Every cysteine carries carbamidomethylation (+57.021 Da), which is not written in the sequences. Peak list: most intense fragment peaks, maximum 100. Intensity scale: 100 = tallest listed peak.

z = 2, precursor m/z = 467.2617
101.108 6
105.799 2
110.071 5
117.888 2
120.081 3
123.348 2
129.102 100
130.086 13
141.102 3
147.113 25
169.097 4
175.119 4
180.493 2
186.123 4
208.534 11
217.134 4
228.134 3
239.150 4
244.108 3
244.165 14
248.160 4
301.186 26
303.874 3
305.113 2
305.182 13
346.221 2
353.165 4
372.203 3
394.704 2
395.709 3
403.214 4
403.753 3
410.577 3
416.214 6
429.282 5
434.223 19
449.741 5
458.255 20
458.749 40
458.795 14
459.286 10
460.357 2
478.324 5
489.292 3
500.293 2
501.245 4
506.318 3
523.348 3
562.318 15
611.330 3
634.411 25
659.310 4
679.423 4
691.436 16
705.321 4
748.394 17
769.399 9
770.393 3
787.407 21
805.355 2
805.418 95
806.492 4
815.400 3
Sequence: KGWKEGTK
Probability: 0.99
Also possible: none found
Formula: C42H68N12O12 | Monoisotopic mass: 932.5080 Da | Matched intensity: 66% | Cleavages seen: 7 of 7 | Neutral mass: 932.509 Da | Residues whose order the peaks leave open: none
Labelled peaks:
129.102: y1-18
805.418: y7
458.749: parent-17^2
147.113: y1
787.407: b7
458.255: parent-18^2
434.223: y4
748.394: y6
562.318: y5
130.086: y1-17
305.182: y3
769.399: b7-18
101.108: a1
416.214: y4-18
186.123: b2
248.160: y2
169.097: b2-17
403.214: y7^2
501.245: int GWKE
372.203: b3
244.108: int GW
611.330: b5-18
394.704: y7-17^2
500.293: b4
Another precursor seems to contribute: VRHIKGPK, charge 2, m/z 467.80; its peaks: y2 244.165, y3 301.186, y4 429.282, b4 506.318, b5 634.411, y6 679.423, b6 691.436

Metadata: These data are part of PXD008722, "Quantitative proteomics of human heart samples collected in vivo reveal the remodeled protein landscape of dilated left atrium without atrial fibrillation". The analysed material came from Homo sapiens. Sample details: material: right atrium biopsy; clinical group: mitral valve regurgitation; fraction: 11. The peptides result from digestion with trypsin. The mass spectrometer used was Q Exactive, with HCD as the fragmentation method.